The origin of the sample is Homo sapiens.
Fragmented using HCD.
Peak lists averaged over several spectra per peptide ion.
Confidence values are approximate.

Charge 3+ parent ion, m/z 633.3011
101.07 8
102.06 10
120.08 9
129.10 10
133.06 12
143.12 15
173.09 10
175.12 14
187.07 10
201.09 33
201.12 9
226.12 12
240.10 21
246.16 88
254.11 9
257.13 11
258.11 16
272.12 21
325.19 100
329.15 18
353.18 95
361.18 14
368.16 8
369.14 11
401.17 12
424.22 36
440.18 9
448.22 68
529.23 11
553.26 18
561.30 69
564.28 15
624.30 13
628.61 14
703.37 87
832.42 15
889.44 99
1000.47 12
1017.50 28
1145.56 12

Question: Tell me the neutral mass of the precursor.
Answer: Take the m/z, subtract 1.00728, multiply what remains by 3, and you get 1896.881 Da.

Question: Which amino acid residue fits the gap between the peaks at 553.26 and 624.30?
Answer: With a residue mass of 71.04, alanine (A) matches the gap of 71.04.

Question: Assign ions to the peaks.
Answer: Q immonium 101.07 | E immonium 102.06 | int AE-CO 173.09 | y1 175.12 | int GE 187.07 | int AE 201.09 | int LS 201.12 | a3 226.12 | int EQ-H2O 240.10 | y2 246.16 | b3 254.11 | int QQ 257.13 | int EQ 258.11 | int AEA 272.12 | a4 325.19 | int AEQ 329.15 | b4 353.18 | y3 361.18 | int AEAE 401.17 | b5 424.22 | y4 448.22 | b6 553.26 | y5 561.30 | y11-H2O^2+ 564.28 | b7 624.30 | y7 703.37 | y8 832.42 | y9 889.44 | y10-NH3 1000.47 | y10 1017.50 | y11 1145.56

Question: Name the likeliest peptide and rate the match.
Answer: E[Glu->pyro-Glu]AAVAEAEQQGEAALSDAR
ID confidence: very high